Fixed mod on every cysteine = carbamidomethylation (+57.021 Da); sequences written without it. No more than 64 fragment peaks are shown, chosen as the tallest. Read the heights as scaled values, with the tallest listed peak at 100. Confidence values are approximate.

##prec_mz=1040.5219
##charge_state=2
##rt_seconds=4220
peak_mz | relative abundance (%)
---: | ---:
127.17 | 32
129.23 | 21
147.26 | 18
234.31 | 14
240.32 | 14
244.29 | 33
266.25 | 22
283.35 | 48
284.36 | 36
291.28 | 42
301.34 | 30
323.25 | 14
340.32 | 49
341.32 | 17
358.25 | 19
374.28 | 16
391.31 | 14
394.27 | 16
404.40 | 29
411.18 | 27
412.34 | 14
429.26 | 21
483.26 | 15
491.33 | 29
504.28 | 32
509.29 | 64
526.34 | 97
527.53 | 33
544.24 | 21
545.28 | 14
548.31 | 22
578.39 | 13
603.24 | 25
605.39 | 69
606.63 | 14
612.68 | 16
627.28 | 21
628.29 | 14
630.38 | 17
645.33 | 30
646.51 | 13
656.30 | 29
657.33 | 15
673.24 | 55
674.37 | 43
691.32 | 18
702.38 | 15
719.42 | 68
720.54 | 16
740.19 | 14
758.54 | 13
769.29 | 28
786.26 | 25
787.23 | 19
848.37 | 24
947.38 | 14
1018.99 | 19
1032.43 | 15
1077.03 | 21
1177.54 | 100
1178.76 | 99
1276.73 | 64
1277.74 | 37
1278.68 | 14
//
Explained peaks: 147.26 (y1 +K), 234.31 (y2 +S), 291.28 (y3 +G), 404.40 (y4 +L), 491.33 (y5 +S), 548.31 (y6 +G), 605.39 (y7 +G), 719.42 (y8 +N), 848.37 (y9 +E), 1177.54 (y12 +TEV), 1276.73 (y13 +V), 301.34 (b2 +EK[Carbamyl]), 358.25 (b3 +G), 429.26 (b4 +A), 544.24 (b5 +D), 691.32 (b6 +F), 129.23 (y1-H2O), 702.38 (y8-NH3), 340.32 (b3-H2O), 411.18 (b4-H2O), 526.34 (b5-H2O), 527.53 (b5-H2O M+1), 720.54 (y8 M+1), 1277.74 (y13 M+1)
Best candidate: EK[Carbamyl]GADFLVTEVENGGSLGSK (high, 90%)
Molecular formula: C88H142N24O34
Monoisotopic mass: 2079.0120 Da
Cleavages seen: 16 of 19
Source protein: Pyruvate kinase PKM (Pkm, P52480)
Residues whose order the peaks leave open: E1-K2, T9-V11

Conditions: The sample derives from Mus musculus. Conditions of this sample: material: retina; genotype: RhoP23H/WT heterozygous; health: retinitis pigmentosa model (autosomal dominant). The protease used was trypsin. Fragmentation: HCD; instrument: Orbitrap Fusion Lumos. Fragment masses are of low resolution, good to about 0.5 m/z.